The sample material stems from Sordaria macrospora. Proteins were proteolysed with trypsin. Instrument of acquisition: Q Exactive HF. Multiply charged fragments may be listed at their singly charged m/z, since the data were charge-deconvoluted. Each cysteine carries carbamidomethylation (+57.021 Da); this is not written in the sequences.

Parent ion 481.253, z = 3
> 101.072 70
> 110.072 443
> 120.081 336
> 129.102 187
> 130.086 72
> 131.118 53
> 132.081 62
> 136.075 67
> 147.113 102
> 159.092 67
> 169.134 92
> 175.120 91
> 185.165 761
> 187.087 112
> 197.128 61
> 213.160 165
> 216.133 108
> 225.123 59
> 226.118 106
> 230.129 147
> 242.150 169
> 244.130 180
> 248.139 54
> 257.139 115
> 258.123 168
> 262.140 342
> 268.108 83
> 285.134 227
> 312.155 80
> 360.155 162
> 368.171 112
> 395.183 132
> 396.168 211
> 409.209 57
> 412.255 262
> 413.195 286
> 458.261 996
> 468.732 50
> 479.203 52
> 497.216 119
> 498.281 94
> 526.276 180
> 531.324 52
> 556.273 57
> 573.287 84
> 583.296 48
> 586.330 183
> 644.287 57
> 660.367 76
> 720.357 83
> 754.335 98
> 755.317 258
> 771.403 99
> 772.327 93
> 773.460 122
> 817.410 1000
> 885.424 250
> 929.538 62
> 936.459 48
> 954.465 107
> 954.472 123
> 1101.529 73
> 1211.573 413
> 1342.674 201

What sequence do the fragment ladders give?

Precursor (3+) at m/z 481.253: neutral mass 1440.737 Da.

In the y series, reading runs from the C-terminus and begins at water plus a proton (19.018):
y1 147.113: +128.095 = K
y2 262.140: +115.027 = perhaps D
y4 458.261: +196.121 = a gap that could be P + V
y5 573.287: +115.026 = D
y6 720.357: +147.070 = F
y7 817.410: +97.053 = P
y8 954.465: +137.055 = H
y9 1101.529: +147.064 = F
y11 1342.674: +241.145 = a gap that could be L/I + Q
From the end of the y ladder to the whole peptide (MH+): 99.07 = V

These steps get as far as V[gap 241.145]FHPFD[gap 196.121][gap 115.027]K, leaving the gaps open.

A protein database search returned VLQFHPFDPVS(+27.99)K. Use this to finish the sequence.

241.145 = LQ (calculated 241.143)
196.121 = PV (calculated 196.121)
115.027 = S(+27.99) (calculated 115.027)
Calculated mass 1440.740 Da; observed 1440.737 Da.

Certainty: 90%
Peak annotations:
- imm(Q), 101.072
- imm(H), 110.072
- imm(F), 120.081
- y1-H2O, 129.102
- y1-NH3, 130.086
- y1, 147.113
- internal-PV-CO, 169.134
- a2, 185.165
- internal-PV, 197.128
- b2, 213.160
- internal-LQ, 242.150
- y2-H2O, 244.130
- internal-FH-CO, 257.139
- y2, 262.140
- internal-FH, 285.134
- internal-DPV, 312.155
- internal-PFD, 360.155
- y7^2, 409.209
- internal-QFH, 413.195
- y4, 458.261
- y8-H2O^2, 468.732
- internal-HPFD, 497.216
- internal-LQFH, 526.276
- internal-PFDPV, 556.273
- y5, 573.287
- y6, 720.357
- y7, 817.410
- y8-H2O, 936.459
- y8, 954.465
- y9, 1101.529
- y11, 1342.674